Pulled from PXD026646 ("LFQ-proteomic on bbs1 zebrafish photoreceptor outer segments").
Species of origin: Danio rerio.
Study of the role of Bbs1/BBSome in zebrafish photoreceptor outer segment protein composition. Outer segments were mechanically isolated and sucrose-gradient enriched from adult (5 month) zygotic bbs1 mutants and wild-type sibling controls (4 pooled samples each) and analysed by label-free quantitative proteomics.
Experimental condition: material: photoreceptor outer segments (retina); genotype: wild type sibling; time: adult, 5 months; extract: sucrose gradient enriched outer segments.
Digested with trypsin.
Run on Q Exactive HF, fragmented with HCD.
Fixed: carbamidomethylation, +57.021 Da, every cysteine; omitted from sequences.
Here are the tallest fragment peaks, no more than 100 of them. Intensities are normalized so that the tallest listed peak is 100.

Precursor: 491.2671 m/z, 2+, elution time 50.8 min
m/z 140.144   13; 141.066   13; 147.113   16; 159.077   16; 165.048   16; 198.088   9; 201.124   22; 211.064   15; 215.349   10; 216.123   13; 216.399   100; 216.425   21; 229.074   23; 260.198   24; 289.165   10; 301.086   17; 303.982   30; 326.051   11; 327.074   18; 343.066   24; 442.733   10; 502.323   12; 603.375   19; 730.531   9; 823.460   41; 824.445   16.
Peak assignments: y1 147.11; y2 260.20; y4 502.32; y5 603.38; y7 823.46; b2 159.08; b2-H2O 141.07; b3-H2O 198.09
Peptide matches:
#1 GTGYTLELK (0.99)
Modifications: none | Chemical formula: C44H72N10O15 | Precursor error: +1.8 ppm | Intensity explained: 28% | From protein: Fascin (fscn2b, B2LT50) | Location: 205-213 | Species: Danio rerio | Precursor neutral mass: 980.520 Da